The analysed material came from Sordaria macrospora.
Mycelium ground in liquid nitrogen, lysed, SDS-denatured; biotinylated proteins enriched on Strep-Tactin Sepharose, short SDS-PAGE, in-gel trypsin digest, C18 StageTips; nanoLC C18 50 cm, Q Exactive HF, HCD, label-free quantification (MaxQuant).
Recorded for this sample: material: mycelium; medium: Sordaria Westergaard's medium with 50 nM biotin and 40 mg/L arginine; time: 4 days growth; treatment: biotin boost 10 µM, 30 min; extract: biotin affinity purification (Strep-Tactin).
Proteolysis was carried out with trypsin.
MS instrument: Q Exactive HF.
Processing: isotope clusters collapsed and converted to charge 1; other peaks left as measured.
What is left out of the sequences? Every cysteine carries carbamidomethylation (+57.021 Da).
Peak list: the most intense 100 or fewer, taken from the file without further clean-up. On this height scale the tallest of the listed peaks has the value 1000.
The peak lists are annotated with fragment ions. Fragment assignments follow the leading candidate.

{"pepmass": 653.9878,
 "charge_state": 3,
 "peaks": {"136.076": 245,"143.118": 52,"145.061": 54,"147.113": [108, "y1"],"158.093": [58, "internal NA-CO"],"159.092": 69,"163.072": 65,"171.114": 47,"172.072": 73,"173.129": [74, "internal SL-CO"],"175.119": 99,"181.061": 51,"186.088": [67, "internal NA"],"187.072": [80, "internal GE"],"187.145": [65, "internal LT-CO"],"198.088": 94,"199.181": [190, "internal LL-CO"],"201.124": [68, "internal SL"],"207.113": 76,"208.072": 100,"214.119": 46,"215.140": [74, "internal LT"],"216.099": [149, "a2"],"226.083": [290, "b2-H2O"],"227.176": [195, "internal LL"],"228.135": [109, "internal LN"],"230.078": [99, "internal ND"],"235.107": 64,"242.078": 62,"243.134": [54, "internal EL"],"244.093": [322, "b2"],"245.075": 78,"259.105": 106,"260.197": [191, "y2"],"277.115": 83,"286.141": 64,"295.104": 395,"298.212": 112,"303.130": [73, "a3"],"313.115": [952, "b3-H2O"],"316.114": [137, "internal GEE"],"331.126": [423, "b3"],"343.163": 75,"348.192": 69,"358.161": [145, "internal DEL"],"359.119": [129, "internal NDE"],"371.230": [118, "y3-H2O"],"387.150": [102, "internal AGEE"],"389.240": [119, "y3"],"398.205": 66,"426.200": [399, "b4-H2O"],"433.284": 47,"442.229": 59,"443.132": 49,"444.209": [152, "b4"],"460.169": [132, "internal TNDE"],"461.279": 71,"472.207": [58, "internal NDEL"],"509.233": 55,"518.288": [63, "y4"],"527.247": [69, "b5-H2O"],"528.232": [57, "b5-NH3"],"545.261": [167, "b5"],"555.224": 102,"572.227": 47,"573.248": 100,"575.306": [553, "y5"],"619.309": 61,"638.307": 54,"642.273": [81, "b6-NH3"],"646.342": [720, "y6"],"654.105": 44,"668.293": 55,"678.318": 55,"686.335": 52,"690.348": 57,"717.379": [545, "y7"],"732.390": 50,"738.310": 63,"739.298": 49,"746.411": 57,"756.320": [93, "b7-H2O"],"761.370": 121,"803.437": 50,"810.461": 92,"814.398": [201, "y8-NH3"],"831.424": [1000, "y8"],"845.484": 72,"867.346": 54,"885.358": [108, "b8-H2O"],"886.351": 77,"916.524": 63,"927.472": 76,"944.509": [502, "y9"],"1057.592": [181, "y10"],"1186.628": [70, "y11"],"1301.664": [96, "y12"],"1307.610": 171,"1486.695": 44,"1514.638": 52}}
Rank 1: (fo)-SQSLTNDELLNAAGEELK (prob. 85%)
Mass error: -0.9 ppm
Share of listed intensity explained: 69%
Bonds covered: 16 of 17
Source protein: Uncharacterized protein (SMACR_05559, A0A8S8ZTV1)
Residues whose order the peaks leave open: S1-Q2